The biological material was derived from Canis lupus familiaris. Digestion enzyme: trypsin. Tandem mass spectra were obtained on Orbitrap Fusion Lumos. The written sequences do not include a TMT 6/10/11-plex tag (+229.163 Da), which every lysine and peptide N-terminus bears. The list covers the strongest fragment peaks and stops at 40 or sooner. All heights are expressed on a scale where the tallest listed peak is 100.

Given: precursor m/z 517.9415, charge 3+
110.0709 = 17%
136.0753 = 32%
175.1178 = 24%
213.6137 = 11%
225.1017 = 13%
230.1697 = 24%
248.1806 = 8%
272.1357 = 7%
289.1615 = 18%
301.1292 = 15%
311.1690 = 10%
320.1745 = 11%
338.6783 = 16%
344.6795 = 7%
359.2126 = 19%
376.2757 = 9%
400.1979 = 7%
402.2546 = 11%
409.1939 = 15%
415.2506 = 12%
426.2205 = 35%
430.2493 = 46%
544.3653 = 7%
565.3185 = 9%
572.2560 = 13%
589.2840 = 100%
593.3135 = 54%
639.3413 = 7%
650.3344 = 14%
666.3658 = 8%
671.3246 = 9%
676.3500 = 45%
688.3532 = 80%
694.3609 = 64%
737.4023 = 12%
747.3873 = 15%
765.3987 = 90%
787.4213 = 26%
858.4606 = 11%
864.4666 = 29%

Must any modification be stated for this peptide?
Negative.

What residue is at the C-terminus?
The residue is arginine (R).

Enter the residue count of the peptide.
Length: 11 residues.

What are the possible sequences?
EAYTAVVYHNR (confidence 99%)

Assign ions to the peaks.
589.2840 y4, 765.3987 b5, 688.3532 y5, 694.3609 b4, 593.3135 b3, 430.2493 b2, 676.3500 b4-H2O, 426.2205 y3, 136.0753 imm(Y), 864.4666 b6, 787.4213 y6, 175.1178 y1, 230.1697 intact tag, 359.2126 b1, 289.1615 y2, 110.0709 imm(H), 409.1939 y3-NH3, 301.1292 int. YH, 747.3873 b5-H2O, 572.2560 y4-NH3, 737.4023 a5, 213.6137 y3^2, 402.2546 a2, 858.4606 y7, 671.3246 y5-NH3, 565.3185 a3, 666.3658 a4, 400.1979 int. VYH, 344.6795 y5^2, 272.1357 y2-NH3

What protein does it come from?
Dedicator of cytokinesis 7 (DOCK7, A0A8C0SJU4), residues 614 to 624.

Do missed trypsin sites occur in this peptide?
No missed cleavages.

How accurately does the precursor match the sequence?
Taking 517.9421 as the calculated m/z, the error equals -1.1 ppm.

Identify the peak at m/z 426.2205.
m/z 426.2205 corresponds to y3, i.e. the last 3 residues (HNR), charge 1+.